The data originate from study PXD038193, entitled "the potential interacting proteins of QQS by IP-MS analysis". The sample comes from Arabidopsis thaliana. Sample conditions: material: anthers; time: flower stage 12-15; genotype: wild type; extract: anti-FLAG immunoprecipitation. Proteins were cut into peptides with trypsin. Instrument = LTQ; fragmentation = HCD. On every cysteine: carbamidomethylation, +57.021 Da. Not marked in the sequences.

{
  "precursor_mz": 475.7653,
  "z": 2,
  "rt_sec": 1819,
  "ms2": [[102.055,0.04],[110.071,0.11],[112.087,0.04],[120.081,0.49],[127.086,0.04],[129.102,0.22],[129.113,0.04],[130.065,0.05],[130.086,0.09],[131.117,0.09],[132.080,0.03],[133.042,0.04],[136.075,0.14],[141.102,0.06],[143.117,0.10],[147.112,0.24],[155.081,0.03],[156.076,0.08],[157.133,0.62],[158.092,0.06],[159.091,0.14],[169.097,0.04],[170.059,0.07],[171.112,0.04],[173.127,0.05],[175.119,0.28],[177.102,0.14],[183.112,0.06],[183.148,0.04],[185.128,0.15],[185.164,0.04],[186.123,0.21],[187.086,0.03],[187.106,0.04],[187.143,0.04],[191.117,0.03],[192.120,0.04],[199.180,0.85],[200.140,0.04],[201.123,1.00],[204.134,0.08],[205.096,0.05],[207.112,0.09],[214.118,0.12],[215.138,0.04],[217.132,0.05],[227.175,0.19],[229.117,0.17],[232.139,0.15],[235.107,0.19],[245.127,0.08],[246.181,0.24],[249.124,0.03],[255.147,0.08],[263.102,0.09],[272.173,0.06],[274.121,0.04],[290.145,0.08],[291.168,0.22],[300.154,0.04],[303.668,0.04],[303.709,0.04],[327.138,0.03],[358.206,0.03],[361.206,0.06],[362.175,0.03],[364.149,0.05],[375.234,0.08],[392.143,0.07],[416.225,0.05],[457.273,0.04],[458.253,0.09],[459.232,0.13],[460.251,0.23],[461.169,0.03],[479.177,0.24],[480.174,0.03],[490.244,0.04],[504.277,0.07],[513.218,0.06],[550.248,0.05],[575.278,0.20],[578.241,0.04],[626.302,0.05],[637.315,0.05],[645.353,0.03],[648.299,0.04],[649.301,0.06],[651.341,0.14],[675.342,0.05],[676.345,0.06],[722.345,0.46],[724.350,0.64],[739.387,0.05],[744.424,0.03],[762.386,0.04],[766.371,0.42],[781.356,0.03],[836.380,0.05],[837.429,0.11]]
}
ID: IISFEDVK (high, 99%)
Modified residues: none; Precursor mass error: +4.2 ppm; Intensity explained: 30%; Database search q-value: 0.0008; Measured neutral mass: 949.516 Da
Fragment matches: 147.112 (y1) | 246.181 (y2) | 361.206 (y3) | 490.244 (y4) | 637.315 (y5) | 724.350 (y6) | 837.429 (y7) | 227.175 (b2) | 129.102 (y1-H2O) | 130.086 (y1-NH3) | 199.180 (a2) | 364.149 (int(SFE)) | 392.143 (int(FED)) | 479.177 (int(SFED)) | 102.055 (immonium E) | 120.081 (immonium F)